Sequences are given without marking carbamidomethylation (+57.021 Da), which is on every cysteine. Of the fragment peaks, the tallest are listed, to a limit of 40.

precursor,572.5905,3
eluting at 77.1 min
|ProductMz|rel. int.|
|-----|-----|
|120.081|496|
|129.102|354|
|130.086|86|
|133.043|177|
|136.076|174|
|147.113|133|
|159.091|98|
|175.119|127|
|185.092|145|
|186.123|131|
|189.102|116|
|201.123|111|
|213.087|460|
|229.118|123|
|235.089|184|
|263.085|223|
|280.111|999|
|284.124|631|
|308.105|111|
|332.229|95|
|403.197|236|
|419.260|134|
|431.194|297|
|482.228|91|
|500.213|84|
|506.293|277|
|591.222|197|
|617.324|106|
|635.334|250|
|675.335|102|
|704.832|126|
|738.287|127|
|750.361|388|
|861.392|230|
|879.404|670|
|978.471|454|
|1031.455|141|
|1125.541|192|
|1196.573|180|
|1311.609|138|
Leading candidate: CFPDAFVEDESSGKK
Assignment confidence: 0.99
Alternatives: none close
Chemical formula: C74H110N18O27S | Matched intensity: 83% | Cleavages seen: 12 of 14 | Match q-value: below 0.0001 | Neutral mass: 1714.750 Da
Matched peaks:
147.113 y1
332.229 y3
419.260 y4
506.293 y5
635.334 y6
750.361 y7
879.404 y8
978.471 y9
1125.541 y10
1196.573 y11
1311.609 y12
704.832 y13(2+)
308.105 b2
591.222 b5
738.287 b6
129.102 y1-H2O
130.086 y1-NH3
617.324 y6-H2O
861.392 y8-H2O
133.043 a1
280.111 a2
185.092 internal PD-CO
186.123 internal GK
201.123 internal VE-CO
213.087 internal PD
229.118 internal VE
284.124 internal PDA
431.194 internal FPDA
120.081 Imm-F

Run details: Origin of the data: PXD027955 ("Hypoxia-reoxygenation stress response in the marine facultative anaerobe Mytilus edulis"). The sample is from Mytilus edulis. Sample conditions: material: digestive gland mitochondria; extract: phosphoprotein enrichment; treatment: hypoxia-reoxygenation (10 min anoxia, 15 min reoxygenation). Digestion of the proteins employed trypsin. Note that the instrument was Q Exactive.